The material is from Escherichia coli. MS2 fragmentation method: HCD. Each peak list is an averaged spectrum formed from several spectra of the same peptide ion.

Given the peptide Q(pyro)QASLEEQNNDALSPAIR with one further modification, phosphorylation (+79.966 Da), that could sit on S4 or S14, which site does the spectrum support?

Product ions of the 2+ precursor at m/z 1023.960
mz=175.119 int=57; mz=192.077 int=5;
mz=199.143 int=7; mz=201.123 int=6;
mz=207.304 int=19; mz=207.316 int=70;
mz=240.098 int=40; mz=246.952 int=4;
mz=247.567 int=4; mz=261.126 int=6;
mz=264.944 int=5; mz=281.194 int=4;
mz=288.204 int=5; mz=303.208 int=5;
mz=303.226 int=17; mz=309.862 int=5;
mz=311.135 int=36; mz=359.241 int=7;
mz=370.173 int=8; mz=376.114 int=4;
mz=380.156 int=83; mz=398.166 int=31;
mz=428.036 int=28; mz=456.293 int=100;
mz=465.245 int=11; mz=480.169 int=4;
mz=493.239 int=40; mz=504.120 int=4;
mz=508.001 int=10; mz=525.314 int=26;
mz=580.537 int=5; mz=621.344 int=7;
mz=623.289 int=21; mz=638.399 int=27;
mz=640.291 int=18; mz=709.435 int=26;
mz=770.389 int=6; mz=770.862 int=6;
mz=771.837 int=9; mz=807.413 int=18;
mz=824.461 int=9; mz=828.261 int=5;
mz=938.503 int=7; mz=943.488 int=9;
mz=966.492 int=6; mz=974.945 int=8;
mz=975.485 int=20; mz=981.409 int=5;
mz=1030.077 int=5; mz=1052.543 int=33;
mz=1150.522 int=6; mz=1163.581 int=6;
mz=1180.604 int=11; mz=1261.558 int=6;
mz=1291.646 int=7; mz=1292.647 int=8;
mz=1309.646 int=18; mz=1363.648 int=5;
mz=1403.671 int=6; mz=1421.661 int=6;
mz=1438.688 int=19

Site = S14; peptide = Q(pyro)QASLEEQNNDALS(ph)PAIR. For b4 at 398.166, y5 at 623.289 and y7 at 807.413, S14 gives a match and placement on S4 gives none.

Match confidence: very strong
Ions assigned: 456.293 y4, 380.156 b4-H2O, 175.119 y1, 240.098 b2, 493.239 b5-H2O, 311.135 b3, 1052.543 y10-H3PO4, 398.166 b4, 638.399 y6-H3PO4, 525.314 y5-H3PO4, 709.435 y7-H3PO4, 623.289 y5, 1438.688 y13-H3PO4, 1309.646 y12-H3PO4, 807.413 y7, 640.291 b6, 1180.604 y11-H3PO4, 824.461 y8-H3PO4, 370.173 a4, 938.503 y9-H3PO4, 359.241 y3, 1150.522 y10, 201.123 internal-SL, 1261.558 y11-NH3, 288.204 y2